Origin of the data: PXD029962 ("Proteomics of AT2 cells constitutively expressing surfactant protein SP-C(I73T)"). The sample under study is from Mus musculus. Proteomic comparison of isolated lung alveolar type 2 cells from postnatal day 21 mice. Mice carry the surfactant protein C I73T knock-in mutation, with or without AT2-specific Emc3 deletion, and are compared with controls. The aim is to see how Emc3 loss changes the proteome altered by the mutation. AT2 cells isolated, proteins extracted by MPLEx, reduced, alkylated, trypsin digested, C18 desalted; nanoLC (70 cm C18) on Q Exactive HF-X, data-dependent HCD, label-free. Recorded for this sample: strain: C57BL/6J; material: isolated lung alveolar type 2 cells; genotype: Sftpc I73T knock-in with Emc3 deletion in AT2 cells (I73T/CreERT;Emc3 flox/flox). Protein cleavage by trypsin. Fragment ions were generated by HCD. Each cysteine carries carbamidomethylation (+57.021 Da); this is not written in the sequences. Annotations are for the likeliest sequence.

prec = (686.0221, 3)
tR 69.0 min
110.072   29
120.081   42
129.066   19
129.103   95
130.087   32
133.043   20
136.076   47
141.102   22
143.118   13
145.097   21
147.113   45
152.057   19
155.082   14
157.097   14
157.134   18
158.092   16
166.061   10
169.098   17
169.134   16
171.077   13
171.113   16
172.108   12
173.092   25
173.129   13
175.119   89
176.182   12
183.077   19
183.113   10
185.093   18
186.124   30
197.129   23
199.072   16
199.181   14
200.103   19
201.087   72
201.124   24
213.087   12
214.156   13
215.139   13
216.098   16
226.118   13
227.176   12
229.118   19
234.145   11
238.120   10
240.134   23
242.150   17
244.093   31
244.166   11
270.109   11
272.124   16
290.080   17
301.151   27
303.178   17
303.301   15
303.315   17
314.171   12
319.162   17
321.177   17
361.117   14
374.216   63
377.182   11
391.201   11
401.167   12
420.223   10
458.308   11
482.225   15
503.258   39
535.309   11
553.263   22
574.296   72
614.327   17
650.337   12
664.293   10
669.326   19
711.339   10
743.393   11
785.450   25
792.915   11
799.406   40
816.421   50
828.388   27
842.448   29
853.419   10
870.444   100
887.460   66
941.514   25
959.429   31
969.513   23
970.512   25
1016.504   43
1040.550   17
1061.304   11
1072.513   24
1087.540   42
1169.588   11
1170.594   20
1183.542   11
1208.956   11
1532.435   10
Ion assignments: 175.119 -> y1, 303.178 -> y2, 374.216 -> y3, 503.258 -> y4, 574.296 -> y5, 816.421 -> y7, 887.460 -> y8, 1016.504 -> y9, 1087.540 -> y10, 614.327 -> b6, 799.406 -> b8, 870.444 -> b9, 969.513 -> b10, 1040.550 -> b11, 1169.588 -> b12, 158.092 -> y1-NH3, 391.201 -> b8-H2O 2+, 853.419 -> b9-NH3, 842.448 -> a9, 941.514 -> a10, 242.150 -> int. LGA, 272.124 -> int. AEA, 314.171 -> int. AEL, 401.167 -> int. AEAE, 970.512 -> b10 13C
Proposed sequence: TRDLGAQGAVAEAELAEAQR
How sure: 99%
Molecular formula: C84H142N28O32
Calculated mass: 2055.0345 Da
Error: +4.8 ppm
Cleavages seen: 12 of 19
Observed mass: 2055.044 Da
Residues whose order the peaks leave open: T1-A6, Q7-G8, E14-L15
Likely co-fragmented peptide: TAQIMFQAYGDK/2 at m/z 686.83, with 147.113 -> y1, 173.092 -> b2, 301.151 -> b3, 319.162 -> y3, 482.225 -> y4, 553.263 -> y5, 828.388 -> y7, 959.429 -> y8, 1072.513 -> y9